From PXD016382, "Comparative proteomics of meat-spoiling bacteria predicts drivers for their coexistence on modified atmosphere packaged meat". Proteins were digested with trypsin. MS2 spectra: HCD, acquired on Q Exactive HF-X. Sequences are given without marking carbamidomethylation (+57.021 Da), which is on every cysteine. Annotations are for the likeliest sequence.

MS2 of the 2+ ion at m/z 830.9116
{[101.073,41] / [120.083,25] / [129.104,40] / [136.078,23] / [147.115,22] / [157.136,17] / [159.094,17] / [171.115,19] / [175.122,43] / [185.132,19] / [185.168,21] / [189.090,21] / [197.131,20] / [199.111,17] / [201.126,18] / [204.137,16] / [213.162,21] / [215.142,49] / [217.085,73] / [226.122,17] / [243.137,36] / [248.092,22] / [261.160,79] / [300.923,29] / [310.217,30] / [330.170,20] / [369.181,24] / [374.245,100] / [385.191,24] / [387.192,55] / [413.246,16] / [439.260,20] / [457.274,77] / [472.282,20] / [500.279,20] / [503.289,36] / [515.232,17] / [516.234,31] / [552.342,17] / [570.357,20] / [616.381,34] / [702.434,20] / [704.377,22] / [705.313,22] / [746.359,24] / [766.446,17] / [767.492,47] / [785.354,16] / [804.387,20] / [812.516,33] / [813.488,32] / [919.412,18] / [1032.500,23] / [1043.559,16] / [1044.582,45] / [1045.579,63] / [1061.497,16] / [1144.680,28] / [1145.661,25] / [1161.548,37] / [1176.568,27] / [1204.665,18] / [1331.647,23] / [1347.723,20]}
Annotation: 248.092 = y(2) +ND, 705.313 = y(6), 804.387 = y(7) +V, 919.412 = y(8) +D, 1032.500 = y(9) +L, 1161.548 = y(10) +E, 1331.647 = y(12) +GI, 217.085 = b(2) +SE, 330.170 = b(3) +L, 387.192 = b(4) +G, 500.279 = b(5) +I, 369.181 = b(4)-H2O, 189.090 = a(2), 472.282 = a(5), 413.246 = ELGI internal
Rank 1: SELGIELDVKEEAND
Probability correct: 0.99
Modified residues: none; Molecular formula: C69H113N17O30; Calculated monoisotopic mass: 1659.7839 Da; Explained intensity: 22%; Protein's organism: Brochothrix thermosphacta; Measured neutral mass: 1659.809 Da